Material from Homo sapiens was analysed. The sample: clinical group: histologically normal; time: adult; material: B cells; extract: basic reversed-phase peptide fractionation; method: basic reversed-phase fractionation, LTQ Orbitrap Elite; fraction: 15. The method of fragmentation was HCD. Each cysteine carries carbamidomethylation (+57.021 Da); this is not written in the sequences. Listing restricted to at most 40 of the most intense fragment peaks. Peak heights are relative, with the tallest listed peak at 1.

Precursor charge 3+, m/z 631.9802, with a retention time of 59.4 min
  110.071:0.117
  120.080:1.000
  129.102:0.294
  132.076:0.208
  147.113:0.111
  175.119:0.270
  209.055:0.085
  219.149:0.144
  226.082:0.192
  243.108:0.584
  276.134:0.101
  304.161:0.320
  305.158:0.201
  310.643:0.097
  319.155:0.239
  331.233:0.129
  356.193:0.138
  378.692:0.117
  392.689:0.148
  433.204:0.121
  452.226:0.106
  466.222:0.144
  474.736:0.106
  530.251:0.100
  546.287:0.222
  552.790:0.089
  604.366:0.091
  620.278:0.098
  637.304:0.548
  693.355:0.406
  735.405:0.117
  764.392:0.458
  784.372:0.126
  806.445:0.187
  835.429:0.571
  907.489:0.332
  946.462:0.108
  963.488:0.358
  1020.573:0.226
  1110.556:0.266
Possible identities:
#1 KQQDHFFQAAFLEER: near certain
Modifications: none; Molecular formula: C86H124N24O25; Precursor error: +1.0 ppm; Cleavages seen: 10 of 14; Source protein: Pleckstrin (PLEK, P08567); Residues: 75-89; Protein's organism: Homo sapiens; Stretches of unproven order: K1-H5
Peak identities: Imm-H (110.071), b2-H2O²⁺ (120.080), y1 (175.119), int. FQ (276.134), y2 (304.161), b5-NH3²⁺ (310.643), b5²⁺ (319.155), b6²⁺ (392.689), y3 (433.204), b7²⁺ (466.222), b8²⁺ (530.251), y4 (546.287), b5-NH3 (620.278), b5 (637.304), y5 (693.355), y6 (764.392), b6 (784.372), y7 (835.429), y8-NH3 (946.462), y8 (963.488), y9 (1110.556)